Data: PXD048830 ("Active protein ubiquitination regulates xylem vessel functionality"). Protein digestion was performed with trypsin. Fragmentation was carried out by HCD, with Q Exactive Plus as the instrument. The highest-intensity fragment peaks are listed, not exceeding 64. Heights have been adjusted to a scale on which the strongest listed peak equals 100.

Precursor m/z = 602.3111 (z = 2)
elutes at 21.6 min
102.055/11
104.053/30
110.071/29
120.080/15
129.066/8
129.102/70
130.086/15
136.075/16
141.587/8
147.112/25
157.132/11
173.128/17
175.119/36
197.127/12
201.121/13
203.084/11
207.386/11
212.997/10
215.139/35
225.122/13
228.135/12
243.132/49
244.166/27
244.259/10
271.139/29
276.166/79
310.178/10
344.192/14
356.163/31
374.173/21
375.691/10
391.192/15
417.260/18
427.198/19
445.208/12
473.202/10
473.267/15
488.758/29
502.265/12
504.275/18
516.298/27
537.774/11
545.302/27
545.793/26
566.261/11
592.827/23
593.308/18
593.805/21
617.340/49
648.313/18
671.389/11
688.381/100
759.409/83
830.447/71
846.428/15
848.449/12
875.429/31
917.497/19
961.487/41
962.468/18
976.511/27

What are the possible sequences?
{"ELMAAAAEK(+114.04)R": "almost certain, 99%"}

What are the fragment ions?
102.06 -> a1, 104.05 -> imm. M, 175.12 -> y1, 203.08 -> int MA, 215.14 -> a2, 225.12 -> b2-H2O, 243.13 -> b2, 356.16 -> b3-H2O, 374.17 -> b3, 417.26 -> y2, 427.20 -> b4-H2O, 445.21 -> b4, 593.31 -> prec-H2O²⁺, 593.81 -> prec-NH3²⁺, 617.34 -> y4, 688.38 -> y5, 759.41 -> y6, 830.45 -> y7, 961.49 -> y8

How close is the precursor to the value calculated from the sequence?
Calculated m/z 602.3112 implies an error of -0.1 ppm.